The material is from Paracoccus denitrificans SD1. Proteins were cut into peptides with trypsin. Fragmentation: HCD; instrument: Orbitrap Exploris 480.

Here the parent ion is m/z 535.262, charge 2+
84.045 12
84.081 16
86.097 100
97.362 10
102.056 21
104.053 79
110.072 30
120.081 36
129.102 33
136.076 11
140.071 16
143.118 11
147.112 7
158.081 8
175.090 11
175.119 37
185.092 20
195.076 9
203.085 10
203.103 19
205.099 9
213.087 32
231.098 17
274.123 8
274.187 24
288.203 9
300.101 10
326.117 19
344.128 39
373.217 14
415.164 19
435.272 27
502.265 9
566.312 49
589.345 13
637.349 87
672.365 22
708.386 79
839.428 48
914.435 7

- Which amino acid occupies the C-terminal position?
  The residue is arginine (R).

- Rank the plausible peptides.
    ETMAAMFLR (99%)

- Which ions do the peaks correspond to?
  84.045 imm(E-H2O), 86.097 imm(L/I), 102.056 a1, 104.053 imm(M), 120.081 imm(F), 175.090 internal MA-CO, 175.119 y1, 203.085 internal MA, 203.103 a2, 213.087 b2-H2O, 231.098 b2, 274.123 internal MAA, 288.203 y2, 344.128 b3-H2O, 415.164 b4-H2O, 435.272 y3, 566.312 y4, 637.349 y5, 708.386 y6, 839.428 y7

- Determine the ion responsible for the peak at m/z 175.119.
  m/z 175.119 represents y1, namely the last residue (R), charge 1+.

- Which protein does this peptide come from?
  Putative RNA methylase (Pden_2378, A1B4M4), residues 201 to 209.

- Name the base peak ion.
  The ion imm(L/I) gives the peak at m/z 86.097; it corresponds to the immonium ion of leucine or isoleucine.